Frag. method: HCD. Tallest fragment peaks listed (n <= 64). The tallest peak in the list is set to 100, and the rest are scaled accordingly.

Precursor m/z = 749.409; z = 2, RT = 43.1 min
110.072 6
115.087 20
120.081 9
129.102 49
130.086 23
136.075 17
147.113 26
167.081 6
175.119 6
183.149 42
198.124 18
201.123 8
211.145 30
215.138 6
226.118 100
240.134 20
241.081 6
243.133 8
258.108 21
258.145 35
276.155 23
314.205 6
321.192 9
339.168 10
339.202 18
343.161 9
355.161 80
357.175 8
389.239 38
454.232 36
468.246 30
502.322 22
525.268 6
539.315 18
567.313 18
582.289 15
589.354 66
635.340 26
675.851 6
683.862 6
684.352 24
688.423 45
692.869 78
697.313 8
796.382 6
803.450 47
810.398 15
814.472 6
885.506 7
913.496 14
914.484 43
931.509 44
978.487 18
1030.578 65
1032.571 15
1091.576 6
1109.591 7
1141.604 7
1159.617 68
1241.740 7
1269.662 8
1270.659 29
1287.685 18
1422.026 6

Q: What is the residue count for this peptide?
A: 13 residues in total.

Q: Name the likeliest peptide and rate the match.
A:
1) LPQEVQDVSLLEK - near certain, 99%

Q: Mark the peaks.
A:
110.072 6 n/a
115.087 20 n/a
120.081 9 n/a
129.102 49 y1-H2O
130.086 23 y1-NH3
136.075 17 n/a
147.113 26 y1
167.081 6 n/a
175.119 6 n/a
183.149 42 a2
198.124 18 PQ-CO internal
201.123 8 SL internal
211.145 30 b2
215.138 6 LE-CO internal
226.118 100 PQ internal
240.134 20 n/a
241.081 6 n/a
243.133 8 LE internal
258.108 21 QE internal
258.145 35 y2-H2O
276.155 23 y2
314.205 6 SLL internal
321.192 9 b3-H2O
339.168 10 QEV-H2O internal
339.202 18 b3
343.161 9 VQD internal
355.161 80 PQE internal
357.175 8 QEV internal
389.239 38 y3
454.232 36 PQEV internal
468.246 30 b4
502.322 22 y4
525.268 6 n/a
539.315 18 a5
567.313 18 b5
582.289 15 PQEVQ internal
589.354 66 y5
635.340 26 y11-H2O²⁺
675.851 6 n/a
683.862 6 y12-H2O²⁺
684.352 24 y12-NH3²⁺
688.423 45 y6
692.869 78 y12²⁺
697.313 8 PQEVQD internal
796.382 6 n/a
803.450 47 y7
810.398 15 b7
814.472 6 n/a
885.506 7 n/a
913.496 14 y8-H2O
914.484 43 y8-NH3
931.509 44 y8
978.487 18 b9-H2O
1030.578 65 y9
1032.571 15 n/a
1091.576 6 b10-H2O
1109.591 7 b10
1141.604 7 y10-H2O
1159.617 68 y10
1241.740 7 n/a
1269.662 8 y11-H2O
1270.659 29 y11-NH3
1287.685 18 y11
1422.026 6 n/a

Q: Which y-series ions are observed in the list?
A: y1, y2, y3, y4, y5, y6, y7, y8, y9, y10, y11 and y12.

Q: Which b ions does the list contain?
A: b2, b3, b4, b5, b7 and b10.

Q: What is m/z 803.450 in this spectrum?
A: m/z 803.450 is labelled y7, which refers to the last 7 residues (DVSLLEK), charge 1+.